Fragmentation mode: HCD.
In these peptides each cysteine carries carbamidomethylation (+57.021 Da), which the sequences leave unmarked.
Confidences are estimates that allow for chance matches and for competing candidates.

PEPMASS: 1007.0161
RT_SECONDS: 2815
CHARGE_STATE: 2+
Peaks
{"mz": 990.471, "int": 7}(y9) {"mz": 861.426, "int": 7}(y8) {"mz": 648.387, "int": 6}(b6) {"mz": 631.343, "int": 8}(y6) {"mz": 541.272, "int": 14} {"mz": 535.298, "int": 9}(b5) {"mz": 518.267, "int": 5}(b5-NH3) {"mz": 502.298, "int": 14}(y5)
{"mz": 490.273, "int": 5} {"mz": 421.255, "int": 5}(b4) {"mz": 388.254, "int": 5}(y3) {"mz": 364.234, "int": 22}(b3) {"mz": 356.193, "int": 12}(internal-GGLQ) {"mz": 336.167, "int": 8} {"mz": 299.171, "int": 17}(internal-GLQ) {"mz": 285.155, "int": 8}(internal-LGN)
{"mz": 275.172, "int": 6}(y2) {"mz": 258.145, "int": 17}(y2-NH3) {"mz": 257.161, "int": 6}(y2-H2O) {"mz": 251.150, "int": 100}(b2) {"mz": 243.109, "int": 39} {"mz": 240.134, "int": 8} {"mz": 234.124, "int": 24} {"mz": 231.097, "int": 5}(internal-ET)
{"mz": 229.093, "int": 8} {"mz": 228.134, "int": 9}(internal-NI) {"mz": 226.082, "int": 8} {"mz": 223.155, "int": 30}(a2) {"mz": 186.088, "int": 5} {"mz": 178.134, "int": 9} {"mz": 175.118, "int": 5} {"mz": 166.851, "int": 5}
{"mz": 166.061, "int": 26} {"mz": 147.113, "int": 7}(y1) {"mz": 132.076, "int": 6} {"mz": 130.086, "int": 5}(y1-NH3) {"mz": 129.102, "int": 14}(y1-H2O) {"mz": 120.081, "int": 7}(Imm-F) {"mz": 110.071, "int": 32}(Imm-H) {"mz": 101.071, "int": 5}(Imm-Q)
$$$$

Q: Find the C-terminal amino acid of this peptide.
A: Lysine, symbol K.

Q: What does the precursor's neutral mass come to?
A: (m/z − 1.00728) × 2 = 2012.018 Da.

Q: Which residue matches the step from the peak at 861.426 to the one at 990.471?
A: Subtraction gives 129.045, which matches the residue mass of glutamate (E) (129.043).

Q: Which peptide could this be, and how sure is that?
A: LHLGNIEFVETEEGGLQK, very high

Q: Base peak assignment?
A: m/z 251.150 corresponds to b2, i.e. the first 2 residues (LH), charge 1+.